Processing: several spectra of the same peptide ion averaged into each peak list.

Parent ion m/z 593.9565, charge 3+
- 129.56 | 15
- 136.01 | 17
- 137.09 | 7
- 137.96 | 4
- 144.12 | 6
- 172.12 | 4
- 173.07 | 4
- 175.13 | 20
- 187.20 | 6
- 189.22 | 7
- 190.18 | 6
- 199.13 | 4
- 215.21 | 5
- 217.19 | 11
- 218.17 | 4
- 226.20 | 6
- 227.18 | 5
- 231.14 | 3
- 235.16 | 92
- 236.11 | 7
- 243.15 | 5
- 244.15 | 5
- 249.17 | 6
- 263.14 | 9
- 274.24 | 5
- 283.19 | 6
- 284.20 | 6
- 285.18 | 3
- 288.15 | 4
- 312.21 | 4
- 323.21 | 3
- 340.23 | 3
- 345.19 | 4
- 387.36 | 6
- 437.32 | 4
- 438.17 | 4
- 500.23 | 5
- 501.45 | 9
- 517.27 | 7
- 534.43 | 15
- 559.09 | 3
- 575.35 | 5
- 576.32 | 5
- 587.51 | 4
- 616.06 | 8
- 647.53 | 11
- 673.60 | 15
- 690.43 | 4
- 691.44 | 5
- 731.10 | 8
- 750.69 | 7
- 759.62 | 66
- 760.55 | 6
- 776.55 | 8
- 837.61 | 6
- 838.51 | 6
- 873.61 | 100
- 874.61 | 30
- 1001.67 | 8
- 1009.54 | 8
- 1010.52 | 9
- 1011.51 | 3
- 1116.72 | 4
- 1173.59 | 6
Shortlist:
#1 DFGDDNDKPEIFIVR 0.99
Share of listed intensity explained: 62%; Cleavages seen: 13 of 14; Residues the ladder does not order: D1-F2
Peak assignments: 175.13 y1, 274.24 y2, 387.36 y3, 534.43 y4, 647.53 y5, 776.55 y6, 873.61 y7, 437.32 y7 2+, 1001.67 y8, 501.45 y8 2+, 1116.72 y9, 559.09 y9 2+, 616.06 y10 2+, 673.60 y11 2+, 731.10 y12 2+, 759.62 y13 2+, 263.14 b2, 235.16 a2, 874.61 y7 M+1

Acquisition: Source organism: Zea mays. The fragmentation method was HCD. Low-resolution MS/MS; allow 0.5 m/z on fragment masses.